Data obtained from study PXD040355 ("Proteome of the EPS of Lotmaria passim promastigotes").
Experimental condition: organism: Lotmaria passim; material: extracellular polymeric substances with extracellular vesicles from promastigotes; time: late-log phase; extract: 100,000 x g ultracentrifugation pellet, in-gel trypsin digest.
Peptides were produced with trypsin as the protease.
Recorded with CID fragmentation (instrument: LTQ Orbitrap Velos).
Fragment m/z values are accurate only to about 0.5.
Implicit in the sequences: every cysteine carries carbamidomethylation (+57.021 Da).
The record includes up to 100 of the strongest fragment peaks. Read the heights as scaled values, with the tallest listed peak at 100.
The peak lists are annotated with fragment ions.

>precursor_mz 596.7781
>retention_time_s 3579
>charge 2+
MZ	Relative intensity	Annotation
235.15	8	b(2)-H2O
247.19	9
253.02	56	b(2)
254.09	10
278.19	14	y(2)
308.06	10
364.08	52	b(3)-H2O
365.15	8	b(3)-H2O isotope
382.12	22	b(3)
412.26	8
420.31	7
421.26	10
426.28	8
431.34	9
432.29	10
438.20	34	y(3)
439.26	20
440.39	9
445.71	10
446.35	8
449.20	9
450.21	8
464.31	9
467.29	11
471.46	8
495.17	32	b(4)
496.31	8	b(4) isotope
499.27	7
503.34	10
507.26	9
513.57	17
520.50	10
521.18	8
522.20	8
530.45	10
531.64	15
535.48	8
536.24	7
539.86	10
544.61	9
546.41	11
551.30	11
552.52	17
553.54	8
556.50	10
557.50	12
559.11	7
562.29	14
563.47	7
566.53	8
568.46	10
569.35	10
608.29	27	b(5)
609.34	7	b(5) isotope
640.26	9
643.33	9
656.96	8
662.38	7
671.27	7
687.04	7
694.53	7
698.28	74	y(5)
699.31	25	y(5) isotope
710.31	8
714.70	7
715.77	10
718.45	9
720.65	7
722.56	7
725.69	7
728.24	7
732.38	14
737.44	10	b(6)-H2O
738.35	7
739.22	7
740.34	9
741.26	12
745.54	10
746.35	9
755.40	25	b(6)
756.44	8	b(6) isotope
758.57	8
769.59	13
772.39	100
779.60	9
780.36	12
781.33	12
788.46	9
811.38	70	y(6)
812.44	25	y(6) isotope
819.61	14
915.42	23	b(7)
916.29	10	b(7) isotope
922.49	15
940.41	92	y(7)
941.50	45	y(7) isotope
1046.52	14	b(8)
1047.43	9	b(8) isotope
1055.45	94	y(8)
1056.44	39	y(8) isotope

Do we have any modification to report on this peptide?
Nope.

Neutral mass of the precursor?
1191.542 Da, calculated as (m/z − 1.00728) × 2.

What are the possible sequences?
HDEILFCMK [almost certain, 99%]

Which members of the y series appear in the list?
y2, y3, y5, y6, y7 and y8.